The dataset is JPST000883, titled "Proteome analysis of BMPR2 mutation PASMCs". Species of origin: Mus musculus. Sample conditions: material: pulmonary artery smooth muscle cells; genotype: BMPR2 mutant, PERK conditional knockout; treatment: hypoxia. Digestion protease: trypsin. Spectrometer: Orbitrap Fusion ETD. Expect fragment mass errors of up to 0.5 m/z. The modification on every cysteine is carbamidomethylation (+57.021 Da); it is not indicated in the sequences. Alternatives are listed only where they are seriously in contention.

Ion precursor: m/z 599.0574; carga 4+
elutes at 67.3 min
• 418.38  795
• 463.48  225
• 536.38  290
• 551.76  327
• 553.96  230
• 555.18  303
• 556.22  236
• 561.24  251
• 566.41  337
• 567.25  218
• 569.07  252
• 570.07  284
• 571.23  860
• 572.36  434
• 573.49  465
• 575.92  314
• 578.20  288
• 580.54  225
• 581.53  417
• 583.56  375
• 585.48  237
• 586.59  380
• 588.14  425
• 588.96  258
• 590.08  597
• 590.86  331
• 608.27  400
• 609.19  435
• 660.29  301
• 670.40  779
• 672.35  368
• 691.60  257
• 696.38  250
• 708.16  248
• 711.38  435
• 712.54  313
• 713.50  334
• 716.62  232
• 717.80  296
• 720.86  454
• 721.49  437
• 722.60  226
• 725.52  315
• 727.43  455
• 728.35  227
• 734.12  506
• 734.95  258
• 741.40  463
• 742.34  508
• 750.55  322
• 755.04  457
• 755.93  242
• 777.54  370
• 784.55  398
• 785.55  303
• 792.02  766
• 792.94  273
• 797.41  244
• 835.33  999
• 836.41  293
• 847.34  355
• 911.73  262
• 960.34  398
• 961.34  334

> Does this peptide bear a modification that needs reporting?
No, nothing to report.

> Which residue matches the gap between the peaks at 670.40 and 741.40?
The gap is 71.00, which matches alanine (A), residue mass 71.04.

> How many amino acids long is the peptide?
21 residues.

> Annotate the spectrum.
y5 670.40; y6 741.40; y11²⁺ 720.86; y12²⁺ 777.54; y13²⁺ 835.33; b6 571.23; b14²⁺ 734.12; b6+i 572.36

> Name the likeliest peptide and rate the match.
GSLKGQPGDIFHQTWANYFVK, 99%